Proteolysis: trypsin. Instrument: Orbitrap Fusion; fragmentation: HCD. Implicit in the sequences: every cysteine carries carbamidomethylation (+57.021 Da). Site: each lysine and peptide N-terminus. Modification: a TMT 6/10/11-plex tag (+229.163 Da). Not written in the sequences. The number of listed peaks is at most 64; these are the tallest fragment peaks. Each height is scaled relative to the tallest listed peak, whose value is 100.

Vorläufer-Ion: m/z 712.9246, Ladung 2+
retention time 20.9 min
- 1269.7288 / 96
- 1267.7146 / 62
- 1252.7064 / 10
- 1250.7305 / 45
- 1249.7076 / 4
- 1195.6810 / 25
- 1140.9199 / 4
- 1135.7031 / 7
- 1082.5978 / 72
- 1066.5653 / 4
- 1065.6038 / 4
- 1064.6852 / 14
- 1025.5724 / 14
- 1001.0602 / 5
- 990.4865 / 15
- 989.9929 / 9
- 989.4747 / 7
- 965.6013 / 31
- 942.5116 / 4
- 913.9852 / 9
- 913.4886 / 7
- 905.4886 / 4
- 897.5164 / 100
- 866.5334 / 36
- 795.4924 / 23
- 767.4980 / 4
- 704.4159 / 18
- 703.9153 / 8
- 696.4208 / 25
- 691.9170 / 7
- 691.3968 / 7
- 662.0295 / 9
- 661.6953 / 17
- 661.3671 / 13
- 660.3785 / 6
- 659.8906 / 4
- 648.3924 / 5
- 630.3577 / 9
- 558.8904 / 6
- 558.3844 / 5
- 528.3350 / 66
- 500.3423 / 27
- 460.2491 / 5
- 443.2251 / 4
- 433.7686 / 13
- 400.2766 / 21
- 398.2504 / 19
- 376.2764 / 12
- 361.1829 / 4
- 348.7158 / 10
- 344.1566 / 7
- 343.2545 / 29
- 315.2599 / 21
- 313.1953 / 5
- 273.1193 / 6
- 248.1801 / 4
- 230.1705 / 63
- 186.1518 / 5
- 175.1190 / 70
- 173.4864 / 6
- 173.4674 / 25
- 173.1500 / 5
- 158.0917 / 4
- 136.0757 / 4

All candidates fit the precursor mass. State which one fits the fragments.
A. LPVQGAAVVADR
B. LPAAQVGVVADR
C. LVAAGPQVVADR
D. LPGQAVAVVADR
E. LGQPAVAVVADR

(E)

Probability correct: 99%
Peaks accounted for: y1 +R = 175.1190; y3 +AD = 361.1829; y4 +V = 460.2491; y6 +AV = 630.3577; y9 +PAV = 897.5164; y10 +Q = 1025.5724; y11 +G = 1082.5978; b1 +L = 343.2545; b2 +G = 400.2766; b3 +Q = 528.3350; b5 +PA = 696.4208; b6 +V = 795.4924; b7 +A = 866.5334; b8 +V = 965.6013; b10 +VA = 1135.7031; b11 +D = 1250.7305; y1-17 = 158.0917; y2-17 = 273.1193; y3-17 = 344.1566; y4-17 = 443.2251; a1 = 315.2599; a3 = 500.3423; a6 = 767.4980; parent-18^2 = 703.9153; parent-17^2 = 704.4159; whole tag = 230.1705